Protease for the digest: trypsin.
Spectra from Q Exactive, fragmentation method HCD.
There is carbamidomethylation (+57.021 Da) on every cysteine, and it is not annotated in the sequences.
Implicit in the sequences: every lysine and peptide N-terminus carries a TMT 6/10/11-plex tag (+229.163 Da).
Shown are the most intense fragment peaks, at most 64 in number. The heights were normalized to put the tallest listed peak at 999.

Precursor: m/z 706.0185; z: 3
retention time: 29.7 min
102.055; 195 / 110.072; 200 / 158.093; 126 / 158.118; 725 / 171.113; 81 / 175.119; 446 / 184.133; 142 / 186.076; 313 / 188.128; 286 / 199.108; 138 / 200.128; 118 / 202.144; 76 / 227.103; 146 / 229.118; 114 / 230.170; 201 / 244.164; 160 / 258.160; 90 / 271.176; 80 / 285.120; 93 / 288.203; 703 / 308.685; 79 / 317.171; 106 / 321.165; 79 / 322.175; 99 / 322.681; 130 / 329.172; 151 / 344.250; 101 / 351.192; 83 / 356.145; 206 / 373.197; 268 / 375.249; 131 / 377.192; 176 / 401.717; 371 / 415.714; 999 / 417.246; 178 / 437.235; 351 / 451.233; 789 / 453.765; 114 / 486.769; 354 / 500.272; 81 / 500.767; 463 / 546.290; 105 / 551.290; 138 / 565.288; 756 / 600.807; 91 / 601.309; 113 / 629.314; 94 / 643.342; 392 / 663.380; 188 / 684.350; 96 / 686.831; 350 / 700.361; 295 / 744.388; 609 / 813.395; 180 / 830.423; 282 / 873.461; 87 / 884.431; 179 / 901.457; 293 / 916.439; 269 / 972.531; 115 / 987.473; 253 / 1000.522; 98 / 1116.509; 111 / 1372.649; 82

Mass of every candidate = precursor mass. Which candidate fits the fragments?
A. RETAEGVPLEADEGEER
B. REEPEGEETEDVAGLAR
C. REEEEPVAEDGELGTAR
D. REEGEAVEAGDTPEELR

Candidate D: REEGEAVEAGDTPEELR. Matches (b and y ions) = 7 for A, 5 for B, 3 for C and 24 for D.

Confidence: confident, 99%
Fragment ions: 175.119 (y1), 288.203 (y2), 417.246 (y3), 546.290 (y4), 643.342 (y5), 322.175 (y5^2), 744.388 (y6), 916.439 (y8), 987.473 (y9), 1116.509 (y10), 258.160 (b2^2), 322.681 (b3^2), 351.192 (b4^2), 830.423 (b5), 415.714 (b5^2), 901.457 (b6), 451.233 (b6^2), 1000.522 (b7), 500.767 (b7^2), 565.288 (b8^2), 600.807 (b9^2), 629.314 (b10^2), 1372.649 (b11), 686.831 (b11^2), 158.093 (y1-17), 271.176 (y2-17), 684.350 (b4-17), 813.395 (b5-17), 884.431 (b6-17), 873.461 (a6), 972.531 (a7), 171.113 (AV internal), 199.108 (TP internal), 227.103 (PE internal), 229.118 (VE internal), 356.145 (PEE internal), 102.055 (immonium E), 230.170 (intact tag), 601.309 (b9^2 13C)